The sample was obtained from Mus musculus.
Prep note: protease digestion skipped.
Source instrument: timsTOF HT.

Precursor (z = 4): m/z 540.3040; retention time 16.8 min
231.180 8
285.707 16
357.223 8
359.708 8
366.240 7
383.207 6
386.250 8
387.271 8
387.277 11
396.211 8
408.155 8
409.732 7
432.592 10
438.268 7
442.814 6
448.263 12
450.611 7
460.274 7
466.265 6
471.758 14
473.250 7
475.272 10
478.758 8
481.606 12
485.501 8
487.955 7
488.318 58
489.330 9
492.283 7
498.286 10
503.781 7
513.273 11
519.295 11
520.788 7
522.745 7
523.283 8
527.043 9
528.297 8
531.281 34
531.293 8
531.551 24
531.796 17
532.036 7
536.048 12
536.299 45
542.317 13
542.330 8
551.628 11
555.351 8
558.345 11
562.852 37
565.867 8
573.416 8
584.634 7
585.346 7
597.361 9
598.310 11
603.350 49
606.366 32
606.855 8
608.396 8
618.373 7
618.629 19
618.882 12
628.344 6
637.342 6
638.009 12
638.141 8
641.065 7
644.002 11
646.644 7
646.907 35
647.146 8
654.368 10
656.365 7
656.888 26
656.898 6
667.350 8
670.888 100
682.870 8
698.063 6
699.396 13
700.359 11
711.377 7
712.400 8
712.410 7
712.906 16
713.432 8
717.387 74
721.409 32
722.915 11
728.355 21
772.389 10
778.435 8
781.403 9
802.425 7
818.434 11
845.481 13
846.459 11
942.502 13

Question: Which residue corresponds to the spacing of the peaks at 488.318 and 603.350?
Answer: The step is 115.032; aspartate (D) has residue mass 115.027 and matches it.

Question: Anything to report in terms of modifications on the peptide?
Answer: None.

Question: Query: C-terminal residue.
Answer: Leucine or isoleucine (L/I)

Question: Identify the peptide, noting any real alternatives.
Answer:
1. TRKIVDGRVVSETNDTRVL - very high, 99%

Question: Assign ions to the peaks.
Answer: 387.271 is y3 | 488.318 is y4 | 603.350 is y5 | 717.387 is y6 | 818.434 is y7 | 386.250 is b3 | 713.432 is b6 | 357.223 is b6^2 | 562.852 is b10^2 | 606.366 is b11^2 | 670.888 is b12^2 | 721.409 is b13^2 | 778.435 is b14^2 | 519.295 is b14^3 | 585.346 is y5-H2O | 700.359 is y6-NH3 | 772.389 is y14-NH3^2 | 942.502 is y17-NH3^2 | 597.361 is b11-H2O^2 | 712.400 is b13-H2O^2 | 712.906 is b13-NH3^2 | 536.048 is prec-NH3^4

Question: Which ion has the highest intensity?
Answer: At m/z 670.888 the ion is b12^2, which denotes the first 12 residues (TRKIVDGRVVSE), charge 2+.